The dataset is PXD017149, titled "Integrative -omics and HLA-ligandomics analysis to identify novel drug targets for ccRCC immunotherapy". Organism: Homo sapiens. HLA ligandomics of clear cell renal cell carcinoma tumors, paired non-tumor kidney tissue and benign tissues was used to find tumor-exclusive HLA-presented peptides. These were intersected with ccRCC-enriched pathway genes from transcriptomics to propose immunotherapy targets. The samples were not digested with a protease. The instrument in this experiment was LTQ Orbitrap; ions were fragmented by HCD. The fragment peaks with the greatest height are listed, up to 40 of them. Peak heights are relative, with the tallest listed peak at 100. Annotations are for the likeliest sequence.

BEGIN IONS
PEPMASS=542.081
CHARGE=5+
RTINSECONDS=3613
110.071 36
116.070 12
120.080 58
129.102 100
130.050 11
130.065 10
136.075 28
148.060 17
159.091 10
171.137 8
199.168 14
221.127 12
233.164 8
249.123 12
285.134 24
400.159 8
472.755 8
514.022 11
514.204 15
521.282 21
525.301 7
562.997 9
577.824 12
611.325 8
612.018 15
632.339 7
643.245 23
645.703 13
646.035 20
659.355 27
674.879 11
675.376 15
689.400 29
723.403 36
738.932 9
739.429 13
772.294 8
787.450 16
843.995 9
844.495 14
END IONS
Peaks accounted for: 116.070 y1 +P, 521.282 y8(2+), 577.824 y9(2+) +L, 659.355 y10(2+) +Y, 723.403 y11(2+) +K, 787.450 y12(2+) +K, 525.301 y12(3+), 843.995 y13(2+) +L, 562.997 y13(3+), 612.018 y14(3+) +F, 645.703 y15(3+) +T, 285.134 b2 +FH, 400.159 b3 +D, 514.204 b4 +N, 643.245 b5 +E, 772.294 b6 +E, 221.127 TF-28 internal, 249.123 TF internal, 110.071 Imm-H, 120.080 Imm-F, 136.075 Imm-Y, 646.035 y15(3+) 13C, 844.495 y13(2+) 13C
Candidate sequences:
  FHDNEETFLKKYLYEIARRHP	confident, 99%
Modified residues: none
Elemental formula: C125H184N34O34
Matched intensity: 60%
Bonds covered: 13 of 20
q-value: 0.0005
Protein: Albumin (ALB, P02768)
Species: Homo sapiens